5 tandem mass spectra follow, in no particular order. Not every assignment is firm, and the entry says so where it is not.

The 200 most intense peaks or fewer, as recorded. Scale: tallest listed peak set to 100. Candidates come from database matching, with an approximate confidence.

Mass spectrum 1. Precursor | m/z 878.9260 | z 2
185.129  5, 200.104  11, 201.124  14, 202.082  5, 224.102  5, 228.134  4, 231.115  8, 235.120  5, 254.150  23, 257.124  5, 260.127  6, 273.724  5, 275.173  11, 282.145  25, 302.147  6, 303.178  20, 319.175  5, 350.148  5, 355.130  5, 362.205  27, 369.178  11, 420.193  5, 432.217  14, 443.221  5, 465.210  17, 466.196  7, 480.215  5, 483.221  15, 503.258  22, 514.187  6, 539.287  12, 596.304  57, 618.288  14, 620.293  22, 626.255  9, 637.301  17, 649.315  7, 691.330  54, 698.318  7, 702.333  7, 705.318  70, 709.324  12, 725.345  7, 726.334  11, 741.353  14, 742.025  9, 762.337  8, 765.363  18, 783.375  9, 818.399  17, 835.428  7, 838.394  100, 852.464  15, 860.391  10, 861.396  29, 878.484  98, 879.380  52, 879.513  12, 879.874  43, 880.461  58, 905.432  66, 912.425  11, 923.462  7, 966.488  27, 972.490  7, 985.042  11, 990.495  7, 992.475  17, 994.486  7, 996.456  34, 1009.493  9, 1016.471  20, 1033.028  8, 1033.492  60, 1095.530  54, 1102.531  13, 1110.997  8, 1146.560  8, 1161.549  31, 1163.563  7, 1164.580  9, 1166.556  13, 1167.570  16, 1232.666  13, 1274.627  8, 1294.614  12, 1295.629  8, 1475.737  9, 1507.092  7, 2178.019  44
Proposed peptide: RPSGPTAGAQGDASAQER as its M+1 isotope
Confidence: low, 50%
Competing matches: n/a
Precursor neutral mass: 1755.837 Da (M+1 peak)
Peak labels:
432.22,y3
503.26,y4
596.30,b6
618.29,b14-H2O^2+
923.46,b10
1095.53,b12
1166.56,b13

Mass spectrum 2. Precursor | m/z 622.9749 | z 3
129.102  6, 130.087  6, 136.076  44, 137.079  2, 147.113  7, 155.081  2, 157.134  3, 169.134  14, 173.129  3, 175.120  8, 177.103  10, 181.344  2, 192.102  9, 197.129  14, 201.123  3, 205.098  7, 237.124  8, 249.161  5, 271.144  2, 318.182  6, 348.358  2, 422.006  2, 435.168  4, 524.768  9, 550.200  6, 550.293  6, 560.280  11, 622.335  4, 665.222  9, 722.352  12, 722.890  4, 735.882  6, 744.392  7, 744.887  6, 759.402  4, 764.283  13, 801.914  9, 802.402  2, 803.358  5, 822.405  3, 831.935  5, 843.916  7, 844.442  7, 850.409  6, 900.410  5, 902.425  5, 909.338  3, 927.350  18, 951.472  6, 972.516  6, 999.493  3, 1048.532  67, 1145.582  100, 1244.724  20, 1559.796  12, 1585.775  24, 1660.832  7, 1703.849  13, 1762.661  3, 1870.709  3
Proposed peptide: YTDGRPVGK(+43.01)GAGDFIDR
Confidence: very low, 35%
Competing matches: n/a
Precursor neutral mass: 1865.903 Da
Peak labels:
136.08,imm(Y)
137.08,imm(Y) M+1
169.13,internal PV-CO
175.12,y1
197.13,internal PV
237.12,a2
550.29,y4
722.35,y6
735.88,y14-NH3^2+
744.39,y14^2+
801.91,y15^2+
843.92,y16-NH3^2+
850.41,y8
999.49,b9-H2O
1145.58,b11
1585.78,y15-NH3
1703.85,y16

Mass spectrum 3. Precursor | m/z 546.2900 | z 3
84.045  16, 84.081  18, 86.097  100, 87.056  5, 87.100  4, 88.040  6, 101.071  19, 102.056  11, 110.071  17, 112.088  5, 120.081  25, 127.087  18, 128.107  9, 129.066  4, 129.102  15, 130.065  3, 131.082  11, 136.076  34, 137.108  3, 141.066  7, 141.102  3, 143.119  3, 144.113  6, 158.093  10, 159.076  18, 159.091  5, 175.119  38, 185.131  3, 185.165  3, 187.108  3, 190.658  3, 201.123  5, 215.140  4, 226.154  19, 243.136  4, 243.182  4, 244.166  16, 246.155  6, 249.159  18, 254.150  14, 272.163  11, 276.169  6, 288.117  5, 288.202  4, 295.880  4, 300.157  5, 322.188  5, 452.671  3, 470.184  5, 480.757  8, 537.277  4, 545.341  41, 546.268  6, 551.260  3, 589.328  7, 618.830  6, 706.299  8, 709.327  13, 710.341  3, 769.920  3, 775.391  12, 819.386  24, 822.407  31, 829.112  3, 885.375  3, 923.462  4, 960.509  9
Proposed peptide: TGELYIGKE(+57.02)EATLR
Confidence: moderate, 70%
Competing matches: n/a
Precursor neutral mass: 1635.848 Da
Peak labels:
84.05,imm(E-H2O)
84.08,imm(K-NH3)
86.10,imm(L/I)
87.10,imm(L/I) M+1
102.06,imm(E)
112.09,imm(R-NH3)
131.08,a2
136.08,imm(Y)
141.07,b2-H2O
158.09,y1-NH3
159.08,b2
175.12,y1
288.12,b3
288.20,y2
300.16,internal GEL
480.76,y8^2+
589.33,y5
618.83,y10^2+
775.39,y6
960.51,y8

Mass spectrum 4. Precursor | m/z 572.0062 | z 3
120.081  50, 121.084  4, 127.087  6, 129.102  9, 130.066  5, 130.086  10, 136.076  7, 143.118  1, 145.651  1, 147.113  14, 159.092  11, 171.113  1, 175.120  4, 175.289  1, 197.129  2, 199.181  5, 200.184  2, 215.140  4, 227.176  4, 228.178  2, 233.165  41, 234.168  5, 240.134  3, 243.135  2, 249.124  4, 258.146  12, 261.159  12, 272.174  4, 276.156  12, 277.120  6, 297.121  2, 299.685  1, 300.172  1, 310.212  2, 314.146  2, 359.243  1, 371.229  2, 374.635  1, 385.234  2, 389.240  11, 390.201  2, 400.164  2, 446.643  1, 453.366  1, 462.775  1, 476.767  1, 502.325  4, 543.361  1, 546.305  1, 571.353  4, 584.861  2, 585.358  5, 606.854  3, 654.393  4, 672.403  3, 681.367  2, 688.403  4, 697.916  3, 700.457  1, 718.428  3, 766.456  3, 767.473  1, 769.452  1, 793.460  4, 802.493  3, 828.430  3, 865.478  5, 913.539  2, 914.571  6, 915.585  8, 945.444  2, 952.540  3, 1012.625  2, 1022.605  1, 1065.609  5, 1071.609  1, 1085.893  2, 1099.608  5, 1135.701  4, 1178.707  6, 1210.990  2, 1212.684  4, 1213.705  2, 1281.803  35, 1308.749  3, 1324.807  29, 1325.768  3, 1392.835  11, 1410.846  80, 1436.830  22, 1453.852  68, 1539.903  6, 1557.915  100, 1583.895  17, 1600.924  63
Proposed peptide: no confident match
Precursor neutral mass: 1712.997 Da

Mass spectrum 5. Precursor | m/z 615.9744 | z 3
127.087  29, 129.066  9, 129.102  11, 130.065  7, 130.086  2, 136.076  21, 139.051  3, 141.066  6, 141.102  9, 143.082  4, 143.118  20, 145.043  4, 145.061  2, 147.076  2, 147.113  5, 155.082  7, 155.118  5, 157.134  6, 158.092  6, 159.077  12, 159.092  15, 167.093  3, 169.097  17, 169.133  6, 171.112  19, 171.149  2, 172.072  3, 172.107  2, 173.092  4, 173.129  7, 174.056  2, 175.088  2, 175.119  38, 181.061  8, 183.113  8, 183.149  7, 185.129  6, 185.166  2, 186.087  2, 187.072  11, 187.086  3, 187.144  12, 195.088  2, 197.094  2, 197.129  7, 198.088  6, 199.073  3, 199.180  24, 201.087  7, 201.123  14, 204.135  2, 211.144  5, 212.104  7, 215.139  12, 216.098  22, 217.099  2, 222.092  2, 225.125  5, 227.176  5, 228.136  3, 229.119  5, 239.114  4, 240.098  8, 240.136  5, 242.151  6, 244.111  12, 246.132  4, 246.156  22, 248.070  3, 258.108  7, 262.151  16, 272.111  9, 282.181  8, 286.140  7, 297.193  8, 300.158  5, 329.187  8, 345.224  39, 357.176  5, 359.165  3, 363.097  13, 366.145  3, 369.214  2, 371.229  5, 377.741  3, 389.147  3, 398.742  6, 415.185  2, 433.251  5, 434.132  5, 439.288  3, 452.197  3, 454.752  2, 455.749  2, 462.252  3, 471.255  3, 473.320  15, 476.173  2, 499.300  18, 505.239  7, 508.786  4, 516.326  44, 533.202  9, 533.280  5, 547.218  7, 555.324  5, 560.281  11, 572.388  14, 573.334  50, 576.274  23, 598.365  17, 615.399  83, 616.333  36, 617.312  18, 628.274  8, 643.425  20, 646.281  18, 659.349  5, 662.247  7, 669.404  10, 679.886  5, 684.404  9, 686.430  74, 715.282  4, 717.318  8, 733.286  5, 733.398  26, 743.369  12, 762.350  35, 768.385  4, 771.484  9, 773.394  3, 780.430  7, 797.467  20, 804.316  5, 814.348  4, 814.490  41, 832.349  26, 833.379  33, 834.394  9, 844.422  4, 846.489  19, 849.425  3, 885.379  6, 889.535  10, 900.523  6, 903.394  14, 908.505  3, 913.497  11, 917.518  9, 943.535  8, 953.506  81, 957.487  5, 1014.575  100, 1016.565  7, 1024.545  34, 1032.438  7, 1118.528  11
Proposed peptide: VASC(+57.02)DLADAEQAVK(+43.01)VAR
Confidence: high, 90%
Competing matches: n/a
Intensity explained: 34%
Backbone bonds with an ion: 12 of 16
Precursor neutral mass: 1844.901 Da
Peak labels:
143.12,a2
158.09,y1-NH3
171.11,b2
175.12,y1
240.14,b3-H2O
246.16,y2
258.11,internal ADA
300.16,internal DLA
345.22,y3
363.10,internal SC(+57.02)D
389.15,internal C(+57.02)DL
415.19,internal DLAD
434.13,internal ASC(+57.02)D
499.30,y4-NH3
516.33,y4
533.20,b5
598.37,y5-NH3
628.27,b6-H2O
646.28,b6
669.40,y6-NH3
686.43,y6
717.32,b7
797.47,y7-NH3
814.35,b8-H2O
814.49,y7
832.35,b8
885.38,b9-H2O
903.39,b9
943.54,y8
1014.58,y9
1032.44,b10

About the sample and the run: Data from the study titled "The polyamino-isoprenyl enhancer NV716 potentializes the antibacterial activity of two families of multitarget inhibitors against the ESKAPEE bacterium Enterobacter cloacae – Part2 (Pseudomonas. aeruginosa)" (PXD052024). Origin (species): Pseudomonas aeruginosa BWHPSA046. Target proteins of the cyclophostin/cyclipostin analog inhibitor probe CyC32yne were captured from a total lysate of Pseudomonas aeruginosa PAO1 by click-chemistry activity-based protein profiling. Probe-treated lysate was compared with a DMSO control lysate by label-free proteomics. The peptides come from proteins digested with trypsin. Spectra from Q Exactive Plus. The peak lists were processed by MaxQuant, which moves fragments of known charge to their 1+ m/z.